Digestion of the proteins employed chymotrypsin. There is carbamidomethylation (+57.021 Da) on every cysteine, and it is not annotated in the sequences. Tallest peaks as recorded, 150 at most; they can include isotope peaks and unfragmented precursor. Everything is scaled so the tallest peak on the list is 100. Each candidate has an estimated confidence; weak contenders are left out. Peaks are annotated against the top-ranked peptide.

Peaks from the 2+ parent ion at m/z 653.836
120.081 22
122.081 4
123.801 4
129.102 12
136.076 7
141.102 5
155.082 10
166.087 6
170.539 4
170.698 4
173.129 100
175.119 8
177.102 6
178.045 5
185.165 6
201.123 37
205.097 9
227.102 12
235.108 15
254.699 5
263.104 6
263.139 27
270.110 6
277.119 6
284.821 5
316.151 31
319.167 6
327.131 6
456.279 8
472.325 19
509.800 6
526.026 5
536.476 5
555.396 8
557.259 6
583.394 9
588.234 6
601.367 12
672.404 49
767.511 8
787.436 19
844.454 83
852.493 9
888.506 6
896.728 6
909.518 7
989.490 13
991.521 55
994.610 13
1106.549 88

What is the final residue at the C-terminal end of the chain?
Arginine [R].

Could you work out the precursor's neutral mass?
Neutral mass: 1305.657 Da; formula: (m/z − 1.00728) × 2.

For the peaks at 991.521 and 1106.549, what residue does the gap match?
The interval measures 115.028 and matches aspartate (D), residue mass 115.027.

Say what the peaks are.
175.119 (y1), 472.325 (y4), 601.367 (y5), 672.404 (y6), 787.436 (y7), 844.454 (y8), 991.521 (y9), 1106.549 (y10), 201.123 (b2), 316.151 (b3), 173.129 (a2), 177.102 (int FG-CO), 205.097 (int FG), 235.108 (int DF-CO), 263.104 (int DF), 120.081 (imm(F))

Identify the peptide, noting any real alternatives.
SLDFGDAEAIIR, 99%

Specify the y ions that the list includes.
y1, y4, y5, y6, y7, y8, y9 and y10.

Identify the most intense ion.
m/z 173.129 is labelled a2, which refers to the first 2 residues (SL), charge 1+, minus CO.